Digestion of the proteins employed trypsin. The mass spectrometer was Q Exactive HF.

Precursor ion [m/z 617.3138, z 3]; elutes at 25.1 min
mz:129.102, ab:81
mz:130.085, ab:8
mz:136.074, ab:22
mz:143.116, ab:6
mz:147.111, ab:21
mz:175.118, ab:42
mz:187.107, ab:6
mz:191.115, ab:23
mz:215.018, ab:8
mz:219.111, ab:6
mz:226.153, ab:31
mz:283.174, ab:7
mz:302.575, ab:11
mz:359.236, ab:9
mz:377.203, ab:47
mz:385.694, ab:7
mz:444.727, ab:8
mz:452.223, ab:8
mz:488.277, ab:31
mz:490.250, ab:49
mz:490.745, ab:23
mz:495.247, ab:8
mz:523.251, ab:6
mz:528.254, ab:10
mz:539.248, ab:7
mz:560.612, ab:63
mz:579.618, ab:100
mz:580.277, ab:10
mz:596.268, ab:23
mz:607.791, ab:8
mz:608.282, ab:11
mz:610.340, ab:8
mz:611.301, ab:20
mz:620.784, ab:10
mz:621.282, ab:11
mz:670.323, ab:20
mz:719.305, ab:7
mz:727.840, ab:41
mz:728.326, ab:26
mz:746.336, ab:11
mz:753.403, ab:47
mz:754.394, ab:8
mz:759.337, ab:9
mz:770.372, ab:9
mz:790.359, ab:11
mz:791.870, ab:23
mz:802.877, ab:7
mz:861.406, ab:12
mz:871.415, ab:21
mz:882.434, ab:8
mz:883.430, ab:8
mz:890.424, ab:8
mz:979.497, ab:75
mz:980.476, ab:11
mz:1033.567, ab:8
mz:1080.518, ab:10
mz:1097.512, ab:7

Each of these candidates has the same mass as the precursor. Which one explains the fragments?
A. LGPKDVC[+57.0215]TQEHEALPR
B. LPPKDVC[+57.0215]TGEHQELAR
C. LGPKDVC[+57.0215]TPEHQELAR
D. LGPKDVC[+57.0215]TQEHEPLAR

C (LGPKDVC[+57.0215]TPEHQELAR). Matched b and y fragment ions: 9 for A, 9 for B, 17 for C and 12 for D.

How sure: firm
Annotation:
| m/z | ion |
|---|---|
| 175.12 | y1 |
| 359.24 | y3 |
| 488.28 | y4 |
| 753.40 | y6 |
| 377.20 | y6++ |
| 882.43 | y7 |
| 979.50 | y8 |
| 490.25 | y8++ |
| 620.78 | y10++ |
| 670.32 | y11++ |
| 727.84 | y12++ |
| 791.87 | y13++ |
| 528.25 | y13+++ |
| 610.34 | b6 |
| 770.37 | b7 |
| 385.69 | b7++ |
| 871.42 | b8 |
| 1097.51 | b10 |
| 746.34 | b13++ |
| 802.88 | b14++ |
| 719.31 | y12-NH3++ |
| 1080.52 | b10-NH3 |
| 143.12 | a2 |
| 611.30 | precursor-H2O+++ |
| 226.15 | internal PK |
| 283.17 | internal GPK |
| 621.28 | y10++ M+1 |
| 883.43 | y7 M+1 |